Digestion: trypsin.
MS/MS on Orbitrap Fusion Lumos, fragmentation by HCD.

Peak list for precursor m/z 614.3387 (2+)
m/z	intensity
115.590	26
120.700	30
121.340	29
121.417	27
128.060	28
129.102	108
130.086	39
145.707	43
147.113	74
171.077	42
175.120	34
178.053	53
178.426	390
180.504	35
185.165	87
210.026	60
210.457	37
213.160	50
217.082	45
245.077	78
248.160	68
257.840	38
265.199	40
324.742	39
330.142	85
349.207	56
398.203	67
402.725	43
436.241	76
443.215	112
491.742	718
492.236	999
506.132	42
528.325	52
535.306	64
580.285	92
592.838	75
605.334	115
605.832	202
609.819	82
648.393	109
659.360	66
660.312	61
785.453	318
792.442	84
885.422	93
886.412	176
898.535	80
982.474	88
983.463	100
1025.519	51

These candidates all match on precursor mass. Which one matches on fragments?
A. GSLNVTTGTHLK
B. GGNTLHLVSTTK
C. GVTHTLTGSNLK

GGNTLHLVSTTK (B). The b and y ion matches total 1 for A, 11 for B and 1 for C.

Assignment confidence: 99%
Annotated peaks:
y1-H2O+ 129.10
y1-NH3+ 130.09
y1+ 147.11
y2+ 248.16
b4+ 330.14
y3+ 349.21
y4+ 436.24
y5+ 535.31
b6+ 580.29
precursor-H2O++ 605.33
precursor-NH3++ 605.83
y6+ 648.39
y7+ 785.45
b8+ 792.44
y8+ 898.54